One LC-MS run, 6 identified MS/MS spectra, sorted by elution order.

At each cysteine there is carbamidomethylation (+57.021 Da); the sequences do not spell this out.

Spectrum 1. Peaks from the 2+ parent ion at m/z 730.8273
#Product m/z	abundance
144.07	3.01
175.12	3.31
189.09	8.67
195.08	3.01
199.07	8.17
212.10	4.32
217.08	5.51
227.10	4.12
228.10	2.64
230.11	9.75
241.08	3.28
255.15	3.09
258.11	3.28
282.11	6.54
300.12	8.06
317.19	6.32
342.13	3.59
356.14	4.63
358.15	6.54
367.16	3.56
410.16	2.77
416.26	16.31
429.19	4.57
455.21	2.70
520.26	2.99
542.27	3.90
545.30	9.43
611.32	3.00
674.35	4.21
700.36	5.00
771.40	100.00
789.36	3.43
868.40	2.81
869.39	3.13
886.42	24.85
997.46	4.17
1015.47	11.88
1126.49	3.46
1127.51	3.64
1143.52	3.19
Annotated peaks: 317.19 [y3], 416.26 [y4], 545.30 [y5], 674.35 [y6], 771.40 [y7], 886.42 [y8], 1015.47 [y9], 1143.52 [y10], 217.08 [b2], 869.39 [y8-NH3], 997.46 [y9-H2O], 1126.49 [y10-NH3], 199.07 [b2-H2O], 300.12 [b3-H2O], 189.09 [a2], 212.10 [int(TQ-H2O)], 227.10 [int(PE)], 230.11 [int(TQ)], 258.11 [int(QE)], 342.13 [int(EDP)], 356.14 [int(PEE)], 611.32 [int(PEEVR)], 1127.51 [y10-NH3 13C]
Suggested sequence: DTTQEDPEEVRAA
Confidence: firm
Peptide ends: one end was not made by the enzyme

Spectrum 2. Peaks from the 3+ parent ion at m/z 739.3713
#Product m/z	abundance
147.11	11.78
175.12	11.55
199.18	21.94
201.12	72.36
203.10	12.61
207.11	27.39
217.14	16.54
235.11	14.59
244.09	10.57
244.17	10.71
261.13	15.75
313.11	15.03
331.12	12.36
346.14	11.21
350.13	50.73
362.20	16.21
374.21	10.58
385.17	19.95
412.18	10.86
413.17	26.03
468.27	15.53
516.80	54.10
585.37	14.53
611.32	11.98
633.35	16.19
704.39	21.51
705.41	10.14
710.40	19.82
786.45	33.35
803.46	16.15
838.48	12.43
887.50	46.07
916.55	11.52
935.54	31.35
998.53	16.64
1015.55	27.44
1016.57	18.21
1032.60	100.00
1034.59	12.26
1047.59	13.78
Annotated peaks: 611.32 [y6], 710.40 [y7], 838.48 [y8], 935.54 [y9], 468.27 [y9++], 1032.60 [y10], 516.80 [y10++], 201.12 [a2], 412.18 [int(TFY)]
Suggested sequence: DLQDTFYVSDPPKVNRPGPA
Confidence: good
Peptide ends: one end was not made by the enzyme

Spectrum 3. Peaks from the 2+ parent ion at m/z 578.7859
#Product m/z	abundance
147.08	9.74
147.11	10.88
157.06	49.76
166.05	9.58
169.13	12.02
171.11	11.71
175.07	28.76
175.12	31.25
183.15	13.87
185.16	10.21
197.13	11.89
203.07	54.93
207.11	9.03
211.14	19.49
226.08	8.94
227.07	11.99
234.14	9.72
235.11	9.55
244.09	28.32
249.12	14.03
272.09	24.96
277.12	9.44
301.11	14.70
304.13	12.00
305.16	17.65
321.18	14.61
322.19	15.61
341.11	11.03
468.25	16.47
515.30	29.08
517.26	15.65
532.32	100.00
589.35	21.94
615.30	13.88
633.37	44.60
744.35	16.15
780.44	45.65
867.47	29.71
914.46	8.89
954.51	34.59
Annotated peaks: 175.12 [y1], 322.19 [y2], 532.32 [y4], 633.37 [y5], 780.44 [y6], 867.47 [y7], 954.51 [y8], 203.07 [b2], 305.16 [y2-NH3], 515.30 [y4-NH3], 272.09 [b3-H2O], 175.07 [a2], 183.15 [int(PL-CO)], 207.11 [int(SF-CO)], 211.14 [int(PL)], 235.11 [int(SF)], 249.12 [int(FT)]
Suggested sequence: SDSSFTPLFR
Confidence: firm
Peptide ends: one end was not made by the enzyme

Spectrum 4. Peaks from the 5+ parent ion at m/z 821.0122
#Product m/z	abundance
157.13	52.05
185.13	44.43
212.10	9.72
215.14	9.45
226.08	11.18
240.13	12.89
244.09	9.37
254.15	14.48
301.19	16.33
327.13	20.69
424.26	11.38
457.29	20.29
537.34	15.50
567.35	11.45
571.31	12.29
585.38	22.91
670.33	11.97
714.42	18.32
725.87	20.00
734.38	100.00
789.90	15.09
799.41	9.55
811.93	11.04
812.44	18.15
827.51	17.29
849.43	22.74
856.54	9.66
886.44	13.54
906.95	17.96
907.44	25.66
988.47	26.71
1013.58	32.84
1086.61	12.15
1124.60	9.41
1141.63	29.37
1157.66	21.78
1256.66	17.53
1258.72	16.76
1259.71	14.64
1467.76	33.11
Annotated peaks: 301.19 [y3], 457.29 [y4], 585.38 [y5], 714.42 [y6], 827.51 [y7], 1013.58 [y9], 1141.63 [y10], 1256.66 [y11], 1467.76 [y13], 734.38 [y13++], 849.43 [y15++], 906.95 [y16++], 988.47 [y17++], 185.13 [b2], 1124.60 [y10-NH3], 725.87 [y13-NH3++], 789.90 [y14-H2O++], 424.26 [b5-H2O], 537.34 [b6-H2O], 157.13 [a2], 212.10 [int(PN)], 215.14 [int(TI)], 226.08 [int(NE-H2O)], 244.09 [int(NE)], 327.13 [int(PND)], 907.44 [y16++ 13C]
Suggested sequence: ALVGTILTVDEAKELAEQNEYDTEPNDQGEIEKRPGK at M+1
Confidence: good

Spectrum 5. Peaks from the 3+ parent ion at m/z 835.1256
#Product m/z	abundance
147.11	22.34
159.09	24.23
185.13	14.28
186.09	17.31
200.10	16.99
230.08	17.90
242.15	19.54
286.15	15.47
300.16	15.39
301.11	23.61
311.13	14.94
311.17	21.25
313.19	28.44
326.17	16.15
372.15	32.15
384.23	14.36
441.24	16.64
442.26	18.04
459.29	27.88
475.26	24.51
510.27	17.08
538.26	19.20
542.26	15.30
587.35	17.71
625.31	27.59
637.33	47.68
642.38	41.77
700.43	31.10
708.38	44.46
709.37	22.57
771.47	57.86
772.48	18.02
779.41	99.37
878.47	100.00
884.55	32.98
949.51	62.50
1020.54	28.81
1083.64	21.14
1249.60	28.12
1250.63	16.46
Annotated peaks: 147.11 [y1], 459.29 [y4], 587.35 [y5], 700.43 [y6], 771.47 [y7], 884.55 [y8], 1083.64 [y10], 185.13 [b2], 538.26 [b5], 637.33 [b6], 779.41 [b8], 878.47 [b9], 949.51 [b10], 475.26 [b10++], 1020.54 [b11], 1249.60 [b13], 625.31 [b13++], 442.26 [y4-NH3], 510.27 [a5], 186.09 [int(AN)], 200.10 [int(AQ)], 230.08 [int(ND)], 242.15 [int(QI)], 301.11 [int(AND)], 313.19 [int(AQI)], 372.15 [int(AAND)], 384.23 [int(AAQI)], 441.24 [int(ALQQ)]
Suggested sequence: ALESHVAAVAANDVAAQIALQQAIK at M+1
Confidence: firm

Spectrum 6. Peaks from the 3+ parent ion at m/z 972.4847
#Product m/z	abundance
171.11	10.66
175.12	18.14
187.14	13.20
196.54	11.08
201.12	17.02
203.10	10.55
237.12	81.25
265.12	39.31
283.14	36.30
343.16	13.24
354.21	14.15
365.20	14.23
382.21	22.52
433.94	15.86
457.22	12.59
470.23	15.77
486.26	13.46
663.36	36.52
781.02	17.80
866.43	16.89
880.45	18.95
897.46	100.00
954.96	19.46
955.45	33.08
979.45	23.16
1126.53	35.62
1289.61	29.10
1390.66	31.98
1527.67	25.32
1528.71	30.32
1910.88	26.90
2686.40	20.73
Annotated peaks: 175.12 [y1], 663.36 [y5], 979.45 [y9], 1126.53 [y10], 1289.61 [y11], 1390.66 [y12], 1527.67 [y13], 954.96 [y17++], 265.12 [b2], 237.12 [a2], 201.12 [int(IS)], 283.14 [int(PGQ)], 365.20 [int(QVH)], 382.21 [int(PGQV)]
Suggested sequence: TYISENALLPGQVHTYFGGSDQNVFR at M+2
Confidence: good

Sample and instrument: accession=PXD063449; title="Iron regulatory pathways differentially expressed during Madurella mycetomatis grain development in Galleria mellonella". In terms of species, the sample is from Madurella mycetomatis. Sample details: strain: MM55; material: mycelia; treatment: iron limitation; time: 7 days; medium: iron-deplete yeast nitrogen base with glucose and glutamine, pH 6.5; extract: SDS lysate, FASP tryptic digest. The peptides result from digestion with trypsin. Peptides were fragmented with HCD and the spectra were recorded on Q Exactive.